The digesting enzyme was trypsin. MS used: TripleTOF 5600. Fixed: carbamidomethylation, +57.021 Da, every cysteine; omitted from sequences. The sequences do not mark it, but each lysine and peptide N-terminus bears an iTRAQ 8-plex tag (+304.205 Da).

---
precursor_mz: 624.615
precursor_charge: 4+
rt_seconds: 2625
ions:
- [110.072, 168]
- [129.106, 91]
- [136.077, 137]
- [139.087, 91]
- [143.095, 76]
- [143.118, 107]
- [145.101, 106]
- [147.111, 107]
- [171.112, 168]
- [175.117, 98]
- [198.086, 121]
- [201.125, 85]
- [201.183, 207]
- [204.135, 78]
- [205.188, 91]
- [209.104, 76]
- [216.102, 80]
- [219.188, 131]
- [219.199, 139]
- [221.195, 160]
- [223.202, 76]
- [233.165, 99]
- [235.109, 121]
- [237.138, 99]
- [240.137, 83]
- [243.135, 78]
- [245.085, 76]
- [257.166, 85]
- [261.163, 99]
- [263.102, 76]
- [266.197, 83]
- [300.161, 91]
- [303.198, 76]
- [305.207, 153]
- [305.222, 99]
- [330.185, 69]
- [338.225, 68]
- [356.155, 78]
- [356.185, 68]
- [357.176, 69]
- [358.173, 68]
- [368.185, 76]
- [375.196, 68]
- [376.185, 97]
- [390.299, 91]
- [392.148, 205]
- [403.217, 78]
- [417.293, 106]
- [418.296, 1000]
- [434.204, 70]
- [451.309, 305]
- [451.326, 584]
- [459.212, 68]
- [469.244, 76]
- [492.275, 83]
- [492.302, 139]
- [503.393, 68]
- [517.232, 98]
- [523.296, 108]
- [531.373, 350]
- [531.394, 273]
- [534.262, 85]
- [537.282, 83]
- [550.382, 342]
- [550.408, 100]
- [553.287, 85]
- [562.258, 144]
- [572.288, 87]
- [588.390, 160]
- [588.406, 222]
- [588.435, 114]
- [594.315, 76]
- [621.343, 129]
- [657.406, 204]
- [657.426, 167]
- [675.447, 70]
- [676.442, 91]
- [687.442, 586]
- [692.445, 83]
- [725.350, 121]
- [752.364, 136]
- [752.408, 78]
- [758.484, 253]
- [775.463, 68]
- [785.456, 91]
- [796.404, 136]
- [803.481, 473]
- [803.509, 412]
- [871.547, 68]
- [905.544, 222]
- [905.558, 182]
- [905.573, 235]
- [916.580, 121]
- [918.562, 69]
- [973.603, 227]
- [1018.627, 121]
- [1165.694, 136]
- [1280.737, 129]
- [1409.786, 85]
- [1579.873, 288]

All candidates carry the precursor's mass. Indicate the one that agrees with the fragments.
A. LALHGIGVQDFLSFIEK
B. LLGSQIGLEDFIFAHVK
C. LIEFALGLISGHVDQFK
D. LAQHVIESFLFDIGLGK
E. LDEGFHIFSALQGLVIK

(B)
The number of matched b and y ions is 2 for A, 17 for B, 3 for C, 2 for D and 3 for E.

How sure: 0.99
What each peak is: 110.07: immonium H; 376.19: int DFI; 390.30: a1; 392.15: int EDF; 418.30: b1; 451.33: y1; 503.39: a2; 531.37: b2; 550.38: y2; 588.41: b3; 657.43: b4-H2O; 675.45: b4; 687.44: y3; 758.48: y4; 803.48: b5; 905.54: y5; 916.58: b6; 973.60: b7; 1018.63: y6; 1165.69: y7; 1280.74: y8; 1409.79: y9; 1579.87: y11